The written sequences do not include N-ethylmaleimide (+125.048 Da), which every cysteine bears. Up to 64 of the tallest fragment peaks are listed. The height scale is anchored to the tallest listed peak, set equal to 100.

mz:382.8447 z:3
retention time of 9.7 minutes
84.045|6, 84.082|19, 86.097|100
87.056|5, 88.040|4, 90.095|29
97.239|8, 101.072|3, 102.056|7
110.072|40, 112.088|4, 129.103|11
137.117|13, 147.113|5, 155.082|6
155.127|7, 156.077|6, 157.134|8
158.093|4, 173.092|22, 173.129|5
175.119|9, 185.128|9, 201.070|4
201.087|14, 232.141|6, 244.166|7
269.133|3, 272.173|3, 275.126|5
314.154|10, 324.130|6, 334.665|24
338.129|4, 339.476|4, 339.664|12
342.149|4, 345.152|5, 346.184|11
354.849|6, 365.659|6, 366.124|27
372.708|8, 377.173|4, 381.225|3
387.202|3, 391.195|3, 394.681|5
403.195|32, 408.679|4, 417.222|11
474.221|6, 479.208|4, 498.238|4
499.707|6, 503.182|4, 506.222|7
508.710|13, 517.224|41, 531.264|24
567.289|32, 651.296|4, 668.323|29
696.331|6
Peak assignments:
86.097: L/I immonium
87.056: N immonium
110.072: H immonium
112.088: R-NH3 immonium
158.093: y1-NH3
175.119: y1
232.141: y2
269.133: y7(3+)
275.126: internal HH
314.154: a2
334.665: y6(2+)
338.129: internal CH-CO
342.149: b2
345.152: y8(3+)
346.184: y3
365.659: b5(2+)
366.124: internal CH
377.173: precursor-NH3(3+)
394.681: y7-NH3(2+)
403.195: y7(2+)
417.222: y4
479.208: b3
503.182: internal CHH
508.710: y8-NH3(2+)
517.224: y8(2+)
531.264: y5
651.296: y6-NH3
668.323: y6
Top hit: LCHHNANGR (prob. 90%)
Elemental formula: C46H71N19O14S
Theoretical neutral mass: 1145.5149 Da
Precursor error: -2.3 ppm
Matched intensity: 59%
Bond coverage: 8 of 8
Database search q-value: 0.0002
Protein match: Nuclear protein localization protein 4 homolog (Npl4, Q9VBP9)
Location: 165-173

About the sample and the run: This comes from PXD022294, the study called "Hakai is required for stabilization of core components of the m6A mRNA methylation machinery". Source species: Drosophila melanogaster. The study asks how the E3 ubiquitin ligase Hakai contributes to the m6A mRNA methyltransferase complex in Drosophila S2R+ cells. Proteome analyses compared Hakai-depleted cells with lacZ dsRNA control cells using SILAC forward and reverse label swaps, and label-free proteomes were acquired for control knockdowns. Recorded for this sample: strain: S2R+; material: cells; silac mix: Hakai knockdown (heavy) vs lacZ control knockdown (light), forward. The proteins underwent trypsin digestion. The instrument was Q Exactive Plus, and the fragmentation method was HCD.